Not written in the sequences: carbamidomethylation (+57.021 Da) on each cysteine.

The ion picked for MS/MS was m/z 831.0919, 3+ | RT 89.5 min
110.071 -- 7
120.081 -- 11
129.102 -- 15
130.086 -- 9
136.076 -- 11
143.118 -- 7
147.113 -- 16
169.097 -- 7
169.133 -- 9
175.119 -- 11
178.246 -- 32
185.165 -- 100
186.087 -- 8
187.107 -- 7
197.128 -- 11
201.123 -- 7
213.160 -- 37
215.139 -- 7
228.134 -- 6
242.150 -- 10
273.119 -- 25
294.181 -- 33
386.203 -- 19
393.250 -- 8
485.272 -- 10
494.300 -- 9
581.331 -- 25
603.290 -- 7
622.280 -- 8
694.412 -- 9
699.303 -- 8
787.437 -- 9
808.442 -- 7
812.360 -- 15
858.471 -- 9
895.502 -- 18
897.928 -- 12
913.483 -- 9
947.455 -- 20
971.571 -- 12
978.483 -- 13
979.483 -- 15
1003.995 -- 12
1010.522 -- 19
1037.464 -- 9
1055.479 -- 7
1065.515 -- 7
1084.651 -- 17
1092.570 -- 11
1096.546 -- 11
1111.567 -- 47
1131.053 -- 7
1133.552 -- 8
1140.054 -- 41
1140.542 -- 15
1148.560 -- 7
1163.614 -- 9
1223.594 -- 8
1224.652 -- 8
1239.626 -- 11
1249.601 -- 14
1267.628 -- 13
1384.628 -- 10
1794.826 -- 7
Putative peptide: LVSGQLVDSSGTTITDSNISTVFK with a sodium ion in place of a proton (+21.982 Da); the site is not settled, 0.90
Organism: Moorella thermoacetica | Observed mass: 2490.254 Da
Peak annotations: [(147.11, "y1"), (294.18, "y2"), (393.25, "y3"), (197.13, "y3 2+"), (494.30, "y4"), (581.33, "y5"), (694.41, "y6"), (808.44, "y7"), (895.50, "y8"), (1010.52, "y9"), (1111.57, "y10"), (1224.65, "y11"), (1794.83, "y17"), (897.93, "y17 2+"), (947.46, "y18 2+"), (1004.00, "y19 2+"), (1096.55, "y21 2+"), (1140.05, "y22 2+"), (213.16, "b2"), (485.27, "b5"), (1065.52, "b11"), (1267.63, "b13"), (129.10, "y1-H2O"), (130.09, "y1-NH3"), (1131.05, "y22-H2O 2+"), (1148.56, "b12-H2O"), (1249.60, "b13-H2O"), (185.17, "a2"), (1239.63, "a13"), (169.10, "VS-H2O internal"), (186.09, "GQ internal"), (187.11, "VS internal"), (201.12, "IS internal"), (215.14, "TI internal"), (228.13, "NI internal"), (242.15, "QL internal"), (273.12, "SGQ internal"), (386.20, "SGQL internal"), (120.08, "imm. F")]

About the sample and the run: The sample was taken from Moorella thermoacetica ATCC 39073. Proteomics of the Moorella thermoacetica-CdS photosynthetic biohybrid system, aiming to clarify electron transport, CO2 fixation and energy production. Conditions of this sample: strain: ATCC 39073. Protease used: trypsin. Acquisition: HCD on Orbitrap Fusion Lumos.